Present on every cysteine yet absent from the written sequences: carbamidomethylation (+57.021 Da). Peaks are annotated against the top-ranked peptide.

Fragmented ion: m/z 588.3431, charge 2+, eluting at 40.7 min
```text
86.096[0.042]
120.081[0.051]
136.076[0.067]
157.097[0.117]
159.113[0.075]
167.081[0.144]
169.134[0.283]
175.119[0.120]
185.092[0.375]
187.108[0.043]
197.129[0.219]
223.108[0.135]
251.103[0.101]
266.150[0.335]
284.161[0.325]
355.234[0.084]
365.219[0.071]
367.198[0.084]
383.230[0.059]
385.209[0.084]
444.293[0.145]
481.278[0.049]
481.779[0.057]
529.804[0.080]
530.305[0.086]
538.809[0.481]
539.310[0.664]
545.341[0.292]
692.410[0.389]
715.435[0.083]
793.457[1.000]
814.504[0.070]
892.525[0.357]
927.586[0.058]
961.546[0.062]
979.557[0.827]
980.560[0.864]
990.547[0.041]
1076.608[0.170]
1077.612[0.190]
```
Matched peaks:
| m/z | ion |
|---|---|
| 175.12 | y1+ |
| 444.29 | y4+ |
| 545.34 | y5+ |
| 692.41 | y6+ |
| 793.46 | y7+ |
| 892.53 | y8+ |
| 979.56 | y9+ |
| 1076.61 | y10+ |
| 538.81 | y10++ |
| 197.13 | b2+ |
| 284.16 | b3+ |
| 383.23 | b4+ |
| 961.55 | y9-H2O+ |
| 481.28 | y9-H2O++ |
| 529.80 | y10-H2O++ |
| 266.15 | b3-H2O+ |
| 365.22 | b4-H2O+ |
| 169.13 | a2+ |
| 355.23 | a4+ |
| 157.10 | PS-CO internal |
| 159.11 | SV-CO internal |
| 167.08 | PS-H2O internal |
| 185.09 | PS internal |
| 187.11 | SV internal |
| 385.21 | PSVT internal |
| 86.10 | L/I immonium |
| 120.08 | F immonium |
| 481.78 | y9-H2O++ isotope |
| 530.31 | y10-H2O++ isotope |
| 980.56 | y9+ isotope |
| 1077.61 | y10+ isotope |
Suggested sequence: VPSVTFTGLVR
Est. probability: 99%
Mods: none
Molecular formula: C54H90N14O15
Theoretical neutral mass: 1174.6710 Da
Matched intensity: 85%
Bond coverage: 8 of 10
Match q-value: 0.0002
Measured neutral mass: 1174.672 Da
Order not fixed by the main ion series: G8-V10

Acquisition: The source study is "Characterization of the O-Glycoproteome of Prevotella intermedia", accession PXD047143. This one is from Prevotella intermedia ATCC 25611 = DSM 20706. Recorded for this sample: strain: ATCC 25611. The proteins underwent trypsin digestion. What were the spectra measured on? Orbitrap Fusion Lumos.